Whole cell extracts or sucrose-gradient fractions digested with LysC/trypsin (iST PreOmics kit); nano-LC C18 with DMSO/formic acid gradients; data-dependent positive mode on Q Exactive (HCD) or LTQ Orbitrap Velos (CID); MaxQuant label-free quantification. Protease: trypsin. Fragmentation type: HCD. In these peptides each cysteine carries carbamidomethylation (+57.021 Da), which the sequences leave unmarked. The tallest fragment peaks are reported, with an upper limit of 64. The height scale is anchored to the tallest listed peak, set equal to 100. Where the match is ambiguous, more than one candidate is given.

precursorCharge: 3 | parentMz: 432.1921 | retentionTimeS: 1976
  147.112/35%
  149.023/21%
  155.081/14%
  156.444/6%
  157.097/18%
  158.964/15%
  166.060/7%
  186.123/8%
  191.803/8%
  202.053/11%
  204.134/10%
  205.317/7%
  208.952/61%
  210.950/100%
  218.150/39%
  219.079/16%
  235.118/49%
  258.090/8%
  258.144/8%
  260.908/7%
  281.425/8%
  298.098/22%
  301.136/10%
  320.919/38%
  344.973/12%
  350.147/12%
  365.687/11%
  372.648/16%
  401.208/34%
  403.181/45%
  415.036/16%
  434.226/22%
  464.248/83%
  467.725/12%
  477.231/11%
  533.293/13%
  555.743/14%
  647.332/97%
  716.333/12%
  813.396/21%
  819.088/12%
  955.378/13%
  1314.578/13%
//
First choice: SPCHPHDPYGK
Match probability: 0.99
Calculated mass: 1293.5561 Da
Matched intensity: 25%
Bonds covered: 7 of 10
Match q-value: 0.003
Measured neutral mass: 1293.554 Da
Order not fixed by the main ion series: C3-H4, H6-D7, P8-Y9
Peak assignments:
- 464.248: y4
- 403.181: y10^3
- 147.112: y1
- 813.396: y7
- 157.097: a2
- 555.743: y9^2
- 716.333: y6
- 204.134: y2
- 186.123: y2-18